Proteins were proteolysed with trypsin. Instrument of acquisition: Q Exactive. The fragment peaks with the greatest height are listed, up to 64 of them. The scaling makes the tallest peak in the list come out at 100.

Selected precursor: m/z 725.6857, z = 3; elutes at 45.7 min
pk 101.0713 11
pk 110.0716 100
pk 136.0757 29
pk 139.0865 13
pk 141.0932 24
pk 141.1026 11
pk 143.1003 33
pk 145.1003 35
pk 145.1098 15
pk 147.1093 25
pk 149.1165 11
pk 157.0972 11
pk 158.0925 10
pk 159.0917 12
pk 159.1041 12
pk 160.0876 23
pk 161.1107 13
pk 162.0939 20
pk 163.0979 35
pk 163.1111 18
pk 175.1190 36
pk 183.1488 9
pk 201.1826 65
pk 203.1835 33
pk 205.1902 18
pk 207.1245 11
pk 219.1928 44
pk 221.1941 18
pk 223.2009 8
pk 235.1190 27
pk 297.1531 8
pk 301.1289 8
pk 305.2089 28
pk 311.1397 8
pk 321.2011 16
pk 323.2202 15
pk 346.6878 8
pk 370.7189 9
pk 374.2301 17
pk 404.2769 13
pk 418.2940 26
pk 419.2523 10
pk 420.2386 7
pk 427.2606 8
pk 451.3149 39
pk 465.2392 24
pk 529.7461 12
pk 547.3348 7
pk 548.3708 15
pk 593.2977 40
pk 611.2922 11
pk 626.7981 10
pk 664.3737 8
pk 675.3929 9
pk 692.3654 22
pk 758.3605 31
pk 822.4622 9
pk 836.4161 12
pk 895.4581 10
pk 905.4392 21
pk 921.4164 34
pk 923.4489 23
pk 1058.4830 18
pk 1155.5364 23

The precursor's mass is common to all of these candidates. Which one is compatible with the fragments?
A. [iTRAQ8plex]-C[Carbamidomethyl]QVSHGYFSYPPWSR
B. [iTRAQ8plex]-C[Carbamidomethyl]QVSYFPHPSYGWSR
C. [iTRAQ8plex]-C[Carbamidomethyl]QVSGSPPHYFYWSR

The peptide is [iTRAQ8plex]-C[Carbamidomethyl]QVSGSPPHYFYWSR (C). Matched b and y ions by option: 4 for A, 4 for B and 13 for C.

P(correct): 0.99
Annotation:
immonium Q: 101.0713
immonium H: 110.0716
immonium Y: 136.0757
y1-NH3: 158.0925
immonium W: 159.0917
y1: 175.1190
b1: 465.2392
y7(2+): 529.7461
b2: 593.2977
y4: 611.2922
y9(2+): 626.7981
a3: 664.3737
b3: 692.3654
y5: 758.3605
b5: 836.4161
a6: 895.4581
b6-H2O: 905.4392
y6: 921.4164
b6: 923.4489
y7: 1058.4830
y8: 1155.5364